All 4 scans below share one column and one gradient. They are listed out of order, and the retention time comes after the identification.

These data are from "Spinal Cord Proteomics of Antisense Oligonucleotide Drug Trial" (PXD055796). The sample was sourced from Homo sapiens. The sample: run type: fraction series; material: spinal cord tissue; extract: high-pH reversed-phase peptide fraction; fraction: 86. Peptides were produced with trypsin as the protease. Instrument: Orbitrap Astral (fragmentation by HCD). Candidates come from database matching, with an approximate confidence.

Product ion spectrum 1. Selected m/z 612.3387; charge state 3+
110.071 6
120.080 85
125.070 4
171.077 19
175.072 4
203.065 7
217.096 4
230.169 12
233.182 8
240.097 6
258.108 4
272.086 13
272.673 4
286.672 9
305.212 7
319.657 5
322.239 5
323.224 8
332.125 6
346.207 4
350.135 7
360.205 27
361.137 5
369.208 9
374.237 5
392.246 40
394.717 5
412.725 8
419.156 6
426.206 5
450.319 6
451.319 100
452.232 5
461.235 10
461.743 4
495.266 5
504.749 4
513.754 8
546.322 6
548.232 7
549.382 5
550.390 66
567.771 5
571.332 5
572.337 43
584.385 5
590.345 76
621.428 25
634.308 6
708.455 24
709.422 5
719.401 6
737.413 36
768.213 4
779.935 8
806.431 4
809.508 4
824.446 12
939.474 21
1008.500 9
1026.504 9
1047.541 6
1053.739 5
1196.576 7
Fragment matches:
451.32: y1 +K[+304.2071]
550.39: y2 +V
621.43: y3 +A
708.46: y4 +S
809.51: y5 +T
392.25: b1 +[+304.2071]-S
590.35: b3 +PT
737.41: b4 +F
824.45: b5 +S
939.47: b6 +D
1026.50: b7 +S
572.34: b3-H2O
719.40: b4-H2O
806.43: b5-H2O
1008.50: b7-H2O
1196.58: b9-H2O
709.42: a4
175.07: internal-SD-CO
203.07: internal-SD
332.13: internal-FSD-H2O
350.14: internal-FSD
548.23: internal-PTFSD
120.08: imm. F
305.21: tag ion
Assignment: [+304.2071]-SPTFSDSTSAVK[+304.2071]
Reliability: 0.99
Recorded at 4.5 min

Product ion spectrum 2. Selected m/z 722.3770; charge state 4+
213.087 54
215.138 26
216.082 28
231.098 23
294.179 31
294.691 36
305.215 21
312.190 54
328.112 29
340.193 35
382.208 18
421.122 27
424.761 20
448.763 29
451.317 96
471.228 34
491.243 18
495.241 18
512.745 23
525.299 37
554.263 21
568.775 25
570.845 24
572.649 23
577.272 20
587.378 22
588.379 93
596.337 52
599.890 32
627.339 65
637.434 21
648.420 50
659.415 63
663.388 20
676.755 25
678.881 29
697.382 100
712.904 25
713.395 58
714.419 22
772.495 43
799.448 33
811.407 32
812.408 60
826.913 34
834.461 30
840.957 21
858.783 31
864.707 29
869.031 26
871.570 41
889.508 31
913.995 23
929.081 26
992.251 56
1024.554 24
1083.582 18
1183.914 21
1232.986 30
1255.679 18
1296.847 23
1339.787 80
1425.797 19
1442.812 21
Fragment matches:
451.32: y1 +K[+304.2071]
588.38: y2 +H
294.69: y2++
659.42: y3 +A
772.50: y4 +L
871.57: y5 +V
599.89: y8++ +LTI
648.42: y9++ +P
572.65: y12+++ +EC[+57.0215]M
525.30: b2 +[+304.2071]-GY
596.34: b3 +A
697.38: b4 +T
812.41: b5 +D
914.00: y13-H2O++
294.18: internal-PLT-H2O
312.19: internal-PLT
421.12: internal-EC[+57.0215]M
305.22: tag ion
Assignment: [+304.2071]-GYATDETEEC[+57.0215]MPLTIVLAHK[+304.2071]
Reliability: 0.99
Recorded at 11.8 min

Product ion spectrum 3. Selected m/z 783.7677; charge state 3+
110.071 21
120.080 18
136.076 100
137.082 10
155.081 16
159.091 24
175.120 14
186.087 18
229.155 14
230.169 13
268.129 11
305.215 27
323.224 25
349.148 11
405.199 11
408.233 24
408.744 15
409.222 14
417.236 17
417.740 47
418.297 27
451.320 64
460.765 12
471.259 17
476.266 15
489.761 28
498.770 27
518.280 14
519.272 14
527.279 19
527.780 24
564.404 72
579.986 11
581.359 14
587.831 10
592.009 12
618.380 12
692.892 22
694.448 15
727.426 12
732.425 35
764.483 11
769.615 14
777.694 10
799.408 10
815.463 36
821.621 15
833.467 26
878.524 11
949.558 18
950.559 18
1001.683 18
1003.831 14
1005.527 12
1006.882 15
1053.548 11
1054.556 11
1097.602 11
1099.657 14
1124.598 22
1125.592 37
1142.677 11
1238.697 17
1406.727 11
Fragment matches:
451.32: y1 +K[+304.2071]
564.40: y2 +L
764.48: y4 +AE
878.52: y5 +N
949.56: y6 +A
418.30: b1 +[+304.2071]-I
618.38: b3 +AE
732.43: b4 +N
833.47: b5 +T
1053.55: b7 +YG
1124.60: b8 +A
815.46: b5-H2O
349.15: internal-YAN
136.08: imm. Y
305.22: tag ion
950.56: y6 isotope
1054.56: b7 isotope
Assignment: [+304.2071]-IAENTYGAIYANAELK[+304.2071]
Reliability: 0.99
Recorded at 10.1 min

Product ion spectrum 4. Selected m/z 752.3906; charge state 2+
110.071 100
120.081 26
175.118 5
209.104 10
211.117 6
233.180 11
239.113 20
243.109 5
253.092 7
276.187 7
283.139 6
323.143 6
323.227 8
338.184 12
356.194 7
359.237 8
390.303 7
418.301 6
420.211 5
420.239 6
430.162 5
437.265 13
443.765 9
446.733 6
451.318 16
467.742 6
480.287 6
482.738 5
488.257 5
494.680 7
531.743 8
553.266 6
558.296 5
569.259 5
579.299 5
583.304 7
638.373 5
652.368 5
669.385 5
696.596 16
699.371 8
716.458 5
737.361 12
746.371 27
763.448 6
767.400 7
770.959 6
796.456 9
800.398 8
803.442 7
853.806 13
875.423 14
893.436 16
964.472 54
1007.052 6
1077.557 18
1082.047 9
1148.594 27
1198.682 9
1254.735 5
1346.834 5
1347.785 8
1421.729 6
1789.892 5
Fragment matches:
356.19: y3 +HTV
420.24: b1 +[+304.2071]-D
583.30: b2 +Y
746.37: b3 +Y
893.44: b4 +F
964.47: b5 +A
1077.56: b6 +L
1148.59: b7 +A
338.18: y3-H2O
875.42: b4-H2O
209.10: internal-AH
211.12: internal-HT-CO
239.11: internal-HT
110.07: imm. H
120.08: imm. F
Assignment: [+304.2071]-DYYFALAHTV
Reliability: 0.99
Recorded at 10.3 min